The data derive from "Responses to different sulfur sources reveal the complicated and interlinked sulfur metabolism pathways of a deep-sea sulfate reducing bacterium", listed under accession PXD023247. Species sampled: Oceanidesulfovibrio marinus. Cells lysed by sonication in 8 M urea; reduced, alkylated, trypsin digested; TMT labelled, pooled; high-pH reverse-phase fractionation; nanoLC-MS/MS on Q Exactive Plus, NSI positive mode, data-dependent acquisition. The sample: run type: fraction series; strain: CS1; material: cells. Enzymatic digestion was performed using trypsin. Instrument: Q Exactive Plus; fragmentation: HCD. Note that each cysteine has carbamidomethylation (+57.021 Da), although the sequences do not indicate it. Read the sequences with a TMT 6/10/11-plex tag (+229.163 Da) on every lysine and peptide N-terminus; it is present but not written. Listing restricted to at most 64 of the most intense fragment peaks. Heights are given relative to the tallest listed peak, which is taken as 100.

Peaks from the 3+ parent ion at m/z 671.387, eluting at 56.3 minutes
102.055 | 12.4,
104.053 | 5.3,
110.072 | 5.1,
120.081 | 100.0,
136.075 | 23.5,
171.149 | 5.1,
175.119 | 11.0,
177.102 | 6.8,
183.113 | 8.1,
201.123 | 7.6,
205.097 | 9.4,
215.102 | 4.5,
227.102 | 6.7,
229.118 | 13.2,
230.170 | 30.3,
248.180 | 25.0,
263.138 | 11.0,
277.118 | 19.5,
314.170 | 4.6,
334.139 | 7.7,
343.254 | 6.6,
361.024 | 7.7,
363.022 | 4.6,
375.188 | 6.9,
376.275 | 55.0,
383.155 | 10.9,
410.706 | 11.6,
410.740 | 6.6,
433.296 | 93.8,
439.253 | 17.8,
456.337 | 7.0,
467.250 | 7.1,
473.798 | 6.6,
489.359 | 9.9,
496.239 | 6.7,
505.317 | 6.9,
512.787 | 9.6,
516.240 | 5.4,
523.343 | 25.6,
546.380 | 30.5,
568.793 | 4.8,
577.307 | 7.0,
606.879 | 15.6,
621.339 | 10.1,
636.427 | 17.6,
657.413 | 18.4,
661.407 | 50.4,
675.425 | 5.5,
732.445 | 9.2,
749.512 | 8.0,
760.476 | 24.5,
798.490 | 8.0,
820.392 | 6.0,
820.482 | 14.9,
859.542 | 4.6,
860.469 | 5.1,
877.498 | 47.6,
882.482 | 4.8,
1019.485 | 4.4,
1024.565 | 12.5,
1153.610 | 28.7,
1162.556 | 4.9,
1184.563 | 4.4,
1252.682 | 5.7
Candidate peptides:
1. LLSNYGFEVVDLGK (almost certain, 99%)
Theoretical neutral mass: 2011.1396 Da
Explained intensity: 67%
Measured neutral mass: 2011.139 Da
Specificity: one end was not made by the enzyme
Stretches of unproven order: S3-N4
Fragment assignments: 102.06 [E immonium], 120.08 [F immonium], 136.08 [Y immonium], 177.10 [GF-CO internal], 183.11 [LS-H2O internal], 201.12 [LS internal], 205.10 [GF internal], 215.10 [VD internal], 229.12 [EV internal], 230.17 [intact tag], 277.12 [FE internal], 314.17 [VVD internal], 334.14 [GFE internal], 343.25 [b1], 376.28 [y1], 433.30 [y2], 456.34 [b2], 546.38 [y3], 657.41 [b4], 661.41 [y4], 760.48 [y5], 820.48 [b5], 859.54 [y6], 860.47 [b6-NH3], 877.50 [b6], 1024.57 [b7], 1153.61 [b8], 1252.68 [b9]